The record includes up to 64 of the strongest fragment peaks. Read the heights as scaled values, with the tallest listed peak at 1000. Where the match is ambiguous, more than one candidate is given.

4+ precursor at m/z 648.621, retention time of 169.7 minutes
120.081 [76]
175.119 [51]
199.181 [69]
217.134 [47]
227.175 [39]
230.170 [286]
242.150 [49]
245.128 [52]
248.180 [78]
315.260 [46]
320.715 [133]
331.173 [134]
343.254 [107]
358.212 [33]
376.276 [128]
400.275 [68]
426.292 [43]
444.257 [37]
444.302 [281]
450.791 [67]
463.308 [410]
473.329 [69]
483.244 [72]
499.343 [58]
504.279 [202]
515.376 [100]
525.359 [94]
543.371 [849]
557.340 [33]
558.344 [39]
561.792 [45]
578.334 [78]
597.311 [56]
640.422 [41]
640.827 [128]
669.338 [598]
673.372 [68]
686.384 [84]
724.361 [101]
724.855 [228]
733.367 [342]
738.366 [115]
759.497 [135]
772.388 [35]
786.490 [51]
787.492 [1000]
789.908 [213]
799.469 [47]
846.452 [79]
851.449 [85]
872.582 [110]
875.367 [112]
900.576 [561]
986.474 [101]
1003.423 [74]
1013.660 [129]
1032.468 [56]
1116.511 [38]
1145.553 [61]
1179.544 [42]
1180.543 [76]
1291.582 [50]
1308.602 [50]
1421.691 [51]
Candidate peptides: {"(+229.16)-LTVPFLLLQGSADRLC(+57.02)DSK(+229.16)": 0.99}
Calculated monoisotopic mass: 2590.4558 Da | Protein: Monoglyceride lipase (MGLL, Q99685) | Location: 227-245 | Measured neutral mass: 2590.455 Da | Order not fixed by the main ion series: none
Matched peaks: 376.276 y1 | 463.308 y2 | 578.334 y3 | 738.366 y4 | 851.449 y5 | 504.279 y6²⁺ | 561.792 y7²⁺ | 597.311 y8²⁺ | 640.827 y9²⁺ | 669.338 y10²⁺ | 733.367 y11²⁺ | 789.908 y12²⁺ | 846.452 y13²⁺ | 343.254 b1 | 444.302 b2 | 543.371 b3 | 640.422 b4 | 787.492 b5 | 900.576 b6 | 1013.660 b7 | 724.361 y11-H2O²⁺ | 724.855 y11-NH3²⁺ | 426.292 b2-H2O | 525.359 b3-H2O | 315.260 a1 | 515.376 a3 | 759.497 a5 | 872.582 a6 | 199.181 internal-LL-CO | 217.134 internal-PF-CO | 227.175 internal-LL | 242.150 internal-LQ | 245.128 internal-PF | 358.212 internal-PFL | 120.081 F immonium | 230.170 tag ion

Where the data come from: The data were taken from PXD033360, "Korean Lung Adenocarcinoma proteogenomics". Origin (species): Homo sapiens. Experimental condition: material: lung tissue; clinical group: never-smoker lung adenocarcinoma without EGFR or ALK alteration; extract: tryptic peptides, high-pH reversed-phase fraction, global proteome; fraction: 6. The protein sample was treated with trypsin for digestion. Spectra were recorded on Q Exactive using HCD fragmentation.